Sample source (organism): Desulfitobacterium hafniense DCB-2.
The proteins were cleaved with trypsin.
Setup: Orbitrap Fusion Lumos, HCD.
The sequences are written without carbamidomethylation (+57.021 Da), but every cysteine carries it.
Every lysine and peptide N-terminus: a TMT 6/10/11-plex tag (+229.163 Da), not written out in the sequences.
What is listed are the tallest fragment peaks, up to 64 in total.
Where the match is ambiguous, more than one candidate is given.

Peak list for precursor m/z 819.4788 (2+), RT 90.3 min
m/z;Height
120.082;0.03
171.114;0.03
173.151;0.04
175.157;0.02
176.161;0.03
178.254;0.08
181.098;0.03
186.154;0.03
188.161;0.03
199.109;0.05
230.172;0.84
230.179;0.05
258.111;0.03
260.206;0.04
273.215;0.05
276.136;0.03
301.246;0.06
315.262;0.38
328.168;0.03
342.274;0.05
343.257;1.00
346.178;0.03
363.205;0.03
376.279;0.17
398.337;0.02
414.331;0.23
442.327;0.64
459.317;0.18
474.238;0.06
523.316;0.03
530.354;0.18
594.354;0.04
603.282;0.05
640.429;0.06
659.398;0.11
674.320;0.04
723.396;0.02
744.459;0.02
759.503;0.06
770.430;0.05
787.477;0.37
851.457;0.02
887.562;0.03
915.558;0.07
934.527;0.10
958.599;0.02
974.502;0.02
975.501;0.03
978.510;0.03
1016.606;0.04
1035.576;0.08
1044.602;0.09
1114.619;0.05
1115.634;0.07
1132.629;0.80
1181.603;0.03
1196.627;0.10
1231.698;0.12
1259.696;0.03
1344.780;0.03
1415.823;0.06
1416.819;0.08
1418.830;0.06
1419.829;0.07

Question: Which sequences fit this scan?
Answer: LVPTFQEAM[Oxidation]K (confident)

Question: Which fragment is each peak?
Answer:
  343.26 b1
  230.17 tag ion
  1132.63 y8-64
  442.33 b2
  315.26 a1
  787.48 prec-64^2
  414.33 a2
  459.32 y2-64
  530.35 y3-64
  376.28 y1
  1231.70 y9-64
  659.40 y4-64
  934.53 y6-64
  1196.63 y8
  1044.60 b7
  1035.58 y7-64
  1115.63 b8
  915.56 b6
  640.43 b4
  474.24 internal-PTFQ
  199.11 internal-PT
  603.28 internal-PTFQE
  674.32 internal-PTFQEA
  1016.61 a7
  594.35 y3
  328.17 internal-PTF-18
  120.08 F immonium
  523.32 y2
  276.14 internal-FQ
  171.11 internal-PT-28
  887.56 a6
  346.18 internal-PTF
  181.10 internal-PT-18
  258.11 internal-QE
  723.40 y4
  851.46 y5

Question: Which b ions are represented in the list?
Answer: b1, b2, b4, b6, b7 and b8.